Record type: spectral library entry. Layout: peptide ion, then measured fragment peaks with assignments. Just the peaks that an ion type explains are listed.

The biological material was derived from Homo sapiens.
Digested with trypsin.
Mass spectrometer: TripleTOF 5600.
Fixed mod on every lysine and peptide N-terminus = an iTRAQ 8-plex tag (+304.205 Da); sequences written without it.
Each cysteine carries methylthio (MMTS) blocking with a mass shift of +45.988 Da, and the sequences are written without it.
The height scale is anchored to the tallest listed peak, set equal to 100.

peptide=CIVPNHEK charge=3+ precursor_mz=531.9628
110.072	100 (H immonium)
305.213	45 (tag ion)
451.321	55 (y1+)
454.211	63 (b1+)
539.299	17 (a2+)
567.291	47 (b2+)
580.355	26 (y2+)
666.351	33 (b3+)
717.429	15 (y3+)
Reliability: 0.99

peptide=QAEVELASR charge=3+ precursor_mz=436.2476
158.091	25 (y1-NH3+)
175.119	77 (y1+)
262.153	34 (y2+)
305.214	49 (tag ion)
333.191	69 (y3+)
405.273	20 (a1+)
429.242	23 (y4-NH3+)
433.270	100 (b1+)
446.280	20 (y4+)
504.308	53 (b2+)
575.317	90 (y5+)
633.346	73 (b3+)
674.388	40 (y6+)
Reliability: 0.99

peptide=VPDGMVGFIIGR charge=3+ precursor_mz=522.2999
175.120	9 (y1+)
232.144	11 (y2+)
318.182	8 (internal-GFI)
345.225	10 (y3+)
376.283	11 (a1+)
404.278	100 (b1+)
458.315	13 (y4+)
662.394	40 (y6+)
673.377	22 (b4+)
761.466	14 (y7+)
804.429	13 (b5+)
Reliability: 0.99

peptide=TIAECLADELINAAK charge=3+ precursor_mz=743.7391
228.135	11 (internal-IN)
245.078	27 (internal-DE)
263.089	9 (internal-CL)
305.212	12 (tag ion)
316.114	8 (internal-ADE)
406.259	17 (b1+)
451.318	56 (y1+)
501.337	9 (b2-H2O+)
519.340	27 (b2+)
522.355	66 (y2+)
590.375	24 (b3+)
593.388	23 (y3+)
707.430	55 (y4+)
719.424	58 (b4+)
820.523	28 (y5+)
868.419	100 (b5+)
981.503	34 (b6+)
1052.541	9 (b7+)
1167.574	34 (b8+)
1296.620	47 (b9+)
1409.698	11 (b10+)
Reliability: 0.99